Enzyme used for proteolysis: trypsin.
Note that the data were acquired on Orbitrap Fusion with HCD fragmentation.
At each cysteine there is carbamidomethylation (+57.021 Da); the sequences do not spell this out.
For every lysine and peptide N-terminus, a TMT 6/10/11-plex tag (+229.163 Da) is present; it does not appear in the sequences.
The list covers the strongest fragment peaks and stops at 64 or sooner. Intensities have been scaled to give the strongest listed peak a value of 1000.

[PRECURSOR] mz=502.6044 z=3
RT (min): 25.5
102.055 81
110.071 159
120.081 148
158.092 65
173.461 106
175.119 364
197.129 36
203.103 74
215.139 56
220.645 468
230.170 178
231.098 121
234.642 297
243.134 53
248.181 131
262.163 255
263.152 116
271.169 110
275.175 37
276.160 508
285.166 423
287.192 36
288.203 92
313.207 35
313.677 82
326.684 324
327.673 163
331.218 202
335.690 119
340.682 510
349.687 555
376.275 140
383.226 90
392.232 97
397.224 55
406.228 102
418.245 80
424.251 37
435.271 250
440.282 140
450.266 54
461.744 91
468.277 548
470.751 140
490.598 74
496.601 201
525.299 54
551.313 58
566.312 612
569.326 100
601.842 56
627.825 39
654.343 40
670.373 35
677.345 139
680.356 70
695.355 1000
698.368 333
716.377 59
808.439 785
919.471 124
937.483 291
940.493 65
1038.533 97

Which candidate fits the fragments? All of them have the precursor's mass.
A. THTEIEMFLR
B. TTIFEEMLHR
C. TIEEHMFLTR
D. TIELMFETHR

A
Count the b and y ions that match: 18 for A, 2 for B, 2 for C and 2 for D.

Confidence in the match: very strong
Ion assignments: 175.119 -> y1, 288.203 -> y2, 435.271 -> y3, 566.312 -> y4, 695.355 -> y5, 808.439 -> y6, 937.483 -> y7, 1038.533 -> y8, 331.218 -> b1, 468.277 -> b2, 234.642 -> b2^2, 569.326 -> b3, 285.166 -> b3^2, 698.368 -> b4, 349.687 -> b4^2, 406.228 -> b5^2, 940.493 -> b6, 470.751 -> b6^2, 158.092 -> y1-NH3, 418.245 -> y3-NH3, 677.345 -> y5-H2O, 919.471 -> y7-H2O, 450.266 -> b2-H2O, 551.313 -> b3-H2O, 276.160 -> b3-H2O^2, 680.356 -> b4-H2O, 340.682 -> b4-H2O^2, 397.224 -> b5-H2O^2, 461.744 -> b6-H2O^2, 440.282 -> a2, 670.373 -> a4, 496.601 -> precursor-H2O^3, 203.103 -> internal TE-CO, 215.139 -> internal EI-CO, 231.098 -> internal TE, 243.134 -> internal EI, 102.055 -> immonium E, 110.071 -> immonium H, 120.081 -> immonium F, 230.170 -> cleaved tag